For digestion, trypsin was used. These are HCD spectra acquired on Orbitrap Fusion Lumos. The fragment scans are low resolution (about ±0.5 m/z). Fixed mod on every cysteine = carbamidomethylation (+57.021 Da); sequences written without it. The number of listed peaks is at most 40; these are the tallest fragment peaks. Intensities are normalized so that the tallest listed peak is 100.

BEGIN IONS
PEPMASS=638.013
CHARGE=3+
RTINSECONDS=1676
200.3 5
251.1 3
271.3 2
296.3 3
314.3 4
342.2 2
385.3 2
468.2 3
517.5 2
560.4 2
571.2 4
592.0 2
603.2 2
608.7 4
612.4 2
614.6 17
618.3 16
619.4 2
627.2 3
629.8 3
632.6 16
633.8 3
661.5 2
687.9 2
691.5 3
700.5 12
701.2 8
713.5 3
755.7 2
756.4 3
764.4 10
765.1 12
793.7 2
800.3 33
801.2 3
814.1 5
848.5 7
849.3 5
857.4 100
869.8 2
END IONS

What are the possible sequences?
AKNAQEELAEVVEGLRR (confident)

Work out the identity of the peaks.
ion	m/z
b2	200.3
b3-H2O	296.3
b4	385.3
y5-H2O	612.4
y16^3+	614.6
y12^2+	700.5
y13^2+	764.4
y14^2+	800.3
y15^2+	857.4

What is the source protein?
Myosin-4 (unc-54, P02566), residues 1493 to 1509.

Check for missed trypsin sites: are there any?
No cut occurred after K2 and R16, so the count is 2.